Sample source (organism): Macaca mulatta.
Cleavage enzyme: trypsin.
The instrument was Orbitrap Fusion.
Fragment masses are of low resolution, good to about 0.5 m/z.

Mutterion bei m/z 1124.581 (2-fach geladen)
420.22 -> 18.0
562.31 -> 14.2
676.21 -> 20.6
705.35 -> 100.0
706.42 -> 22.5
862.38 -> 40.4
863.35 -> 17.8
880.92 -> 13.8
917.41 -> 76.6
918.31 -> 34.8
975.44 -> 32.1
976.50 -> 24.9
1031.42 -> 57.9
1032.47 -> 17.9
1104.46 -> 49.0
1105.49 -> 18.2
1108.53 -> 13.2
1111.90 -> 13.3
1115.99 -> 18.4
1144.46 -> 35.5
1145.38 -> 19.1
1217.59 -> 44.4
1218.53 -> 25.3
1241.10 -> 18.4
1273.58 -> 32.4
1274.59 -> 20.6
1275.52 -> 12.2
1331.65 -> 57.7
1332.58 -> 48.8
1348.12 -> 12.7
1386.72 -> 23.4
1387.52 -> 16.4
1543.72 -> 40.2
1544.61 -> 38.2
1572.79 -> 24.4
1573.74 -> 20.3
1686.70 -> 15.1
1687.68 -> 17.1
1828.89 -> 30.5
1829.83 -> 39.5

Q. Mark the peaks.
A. 705.35 = y7 | 917.41 = y9 | 1031.42 = y10 | 1144.46 = y11 | 1273.58 = y12 | 1386.72 = y13 | 1572.79 = y14 | 1686.70 = y15 | 1828.89 = y17 | 420.22 = b1 | 562.31 = b3 | 676.21 = b4 | 862.38 = b5 | 975.44 = b6 | 1104.46 = b7 | 1217.59 = b8 | 1331.65 = b9 | 1543.72 = b11 | 706.42 = y7 iso1 | 863.35 = b5 iso1 | 918.31 = y9 iso1 | 976.50 = b6 iso1 | 1032.47 = y10 iso1 | 1105.49 = b7 iso1 | 1145.38 = y11 iso1 | 1218.53 = b8 iso1 | 1274.59 = y12 iso1 | 1332.58 = b9 iso1 | 1387.52 = y13 iso1 | 1544.61 = b11 iso1 | 1573.74 = y14 iso1 | 1687.68 = y15 iso1 | 1829.83 = y17 iso1

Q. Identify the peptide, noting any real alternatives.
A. [+304.2071]-DAANWLEINPDTGAISTR
Conf.: 99%